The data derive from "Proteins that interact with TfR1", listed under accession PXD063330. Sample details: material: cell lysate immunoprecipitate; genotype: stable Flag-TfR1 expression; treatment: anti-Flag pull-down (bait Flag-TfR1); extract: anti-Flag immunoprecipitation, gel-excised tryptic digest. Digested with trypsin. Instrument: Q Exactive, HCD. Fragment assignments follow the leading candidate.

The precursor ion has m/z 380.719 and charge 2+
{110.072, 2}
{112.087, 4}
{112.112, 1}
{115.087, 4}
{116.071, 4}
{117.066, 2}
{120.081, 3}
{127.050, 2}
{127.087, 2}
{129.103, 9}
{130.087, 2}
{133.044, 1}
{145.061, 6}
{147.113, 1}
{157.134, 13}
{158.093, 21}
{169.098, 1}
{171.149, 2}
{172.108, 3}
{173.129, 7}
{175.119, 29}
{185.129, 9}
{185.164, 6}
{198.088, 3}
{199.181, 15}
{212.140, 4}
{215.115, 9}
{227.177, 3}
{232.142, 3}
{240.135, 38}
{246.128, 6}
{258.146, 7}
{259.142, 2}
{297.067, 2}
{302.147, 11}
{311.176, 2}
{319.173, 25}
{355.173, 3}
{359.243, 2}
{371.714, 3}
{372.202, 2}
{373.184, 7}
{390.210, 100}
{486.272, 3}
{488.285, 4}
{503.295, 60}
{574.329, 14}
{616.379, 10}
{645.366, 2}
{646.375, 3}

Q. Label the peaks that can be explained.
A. 112.087 = imm R-NH3, 117.066 = a(2), 127.050 = b(2)-H2O, 145.061 = b(2), 157.134 = LA-CO internal, 158.093 = y(1)-NH3, 175.119 = y(1), 185.129 = LA internal, 199.181 = LL-CO internal, 215.115 = y(2)-NH3, 227.177 = LL internal, 232.142 = y(2), 240.135 = b(3)-H2O, 258.146 = b(3), 302.147 = y(3)-NH3, 319.173 = y(3), 371.714 = prec-H2O 2+, 372.202 = y(4)-H2O, 373.184 = y(4)-NH3, 390.210 = y(4), 486.272 = y(5)-NH3, 503.295 = y(5), 616.379 = y(6)

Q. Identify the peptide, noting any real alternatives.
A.
#1 GSLLASGR (99%)

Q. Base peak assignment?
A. The m/z 390.210 peak is y(4), meaning the last 4 residues (ASGR), charge 1+.

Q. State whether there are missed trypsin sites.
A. It has none.

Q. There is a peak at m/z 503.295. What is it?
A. For m/z 503.295, the assignment is y(5): the last 5 residues (LASGR), charge 1+.